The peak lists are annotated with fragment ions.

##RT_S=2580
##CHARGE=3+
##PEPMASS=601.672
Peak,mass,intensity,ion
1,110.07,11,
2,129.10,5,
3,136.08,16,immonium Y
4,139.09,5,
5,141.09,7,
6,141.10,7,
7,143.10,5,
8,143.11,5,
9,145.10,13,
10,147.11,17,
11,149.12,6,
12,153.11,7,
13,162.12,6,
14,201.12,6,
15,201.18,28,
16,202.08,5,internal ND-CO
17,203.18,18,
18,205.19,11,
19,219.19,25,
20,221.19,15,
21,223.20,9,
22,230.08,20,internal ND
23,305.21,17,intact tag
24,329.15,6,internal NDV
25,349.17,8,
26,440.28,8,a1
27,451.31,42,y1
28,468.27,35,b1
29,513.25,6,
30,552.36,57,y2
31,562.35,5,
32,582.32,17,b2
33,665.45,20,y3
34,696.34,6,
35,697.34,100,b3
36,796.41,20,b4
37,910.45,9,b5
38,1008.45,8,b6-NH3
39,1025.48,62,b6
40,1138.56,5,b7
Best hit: [+304.2054]-YNDVNDLLTK[+304.2054]
Match confidence: very strong
Alternatives: nothing close
Modified residues: an iTRAQ 8-plex tag on the N-terminus and an iTRAQ 8-plex tag on K10
Monoisotopic mass: 1802.0035 Da
Residues the ladder does not order: none

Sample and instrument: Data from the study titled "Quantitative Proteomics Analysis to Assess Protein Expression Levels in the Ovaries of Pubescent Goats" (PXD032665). Organism(s): Capra hircus. Conditions of this sample: strain: Anhui white goat; material: ovary; itraq mix: prepubertal and pubertal ovaries. Digestion of the proteins employed trypsin. Instrument | Q Exactive HF.